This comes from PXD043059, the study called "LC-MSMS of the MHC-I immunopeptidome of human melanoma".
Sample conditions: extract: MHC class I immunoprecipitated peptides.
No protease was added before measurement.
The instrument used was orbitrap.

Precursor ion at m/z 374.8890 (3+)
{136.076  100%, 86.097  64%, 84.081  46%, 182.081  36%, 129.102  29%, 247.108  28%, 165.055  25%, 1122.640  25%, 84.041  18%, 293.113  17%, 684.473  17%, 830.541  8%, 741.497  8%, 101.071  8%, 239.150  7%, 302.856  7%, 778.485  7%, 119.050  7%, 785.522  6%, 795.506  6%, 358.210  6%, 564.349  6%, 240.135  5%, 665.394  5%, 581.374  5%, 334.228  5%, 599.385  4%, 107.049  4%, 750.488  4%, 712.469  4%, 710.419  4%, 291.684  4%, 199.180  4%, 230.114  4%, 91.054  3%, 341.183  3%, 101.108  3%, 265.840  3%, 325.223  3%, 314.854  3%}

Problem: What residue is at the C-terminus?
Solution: Tyrosine, symbol Y.

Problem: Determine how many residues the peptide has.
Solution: Its length is 9 residues.

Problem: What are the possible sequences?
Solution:
1. KQTKLLTQY | near certain, 99%

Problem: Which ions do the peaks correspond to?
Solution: 136.076: Y immonium, 86.097: L/I immonium, 84.081: K-17 immonium, 182.081: y1, 293.113: y2-17, 684.473: a6, 101.071: Q immonium, 239.150: b2-18, 795.506: b7-18, 358.210: b3, 240.135: b2-17, 581.374: b5-18, 599.385: b5, 712.469: b6, 291.684: b5-17^2+, 230.114: int QT, 341.183: b3-17, 101.108: a1

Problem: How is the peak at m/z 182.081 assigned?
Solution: That peak, m/z 182.081, is y1: the last residue (Y), charge 1+.

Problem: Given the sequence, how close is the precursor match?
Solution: +0.6 ppm, based on a calculated m/z of 374.8888.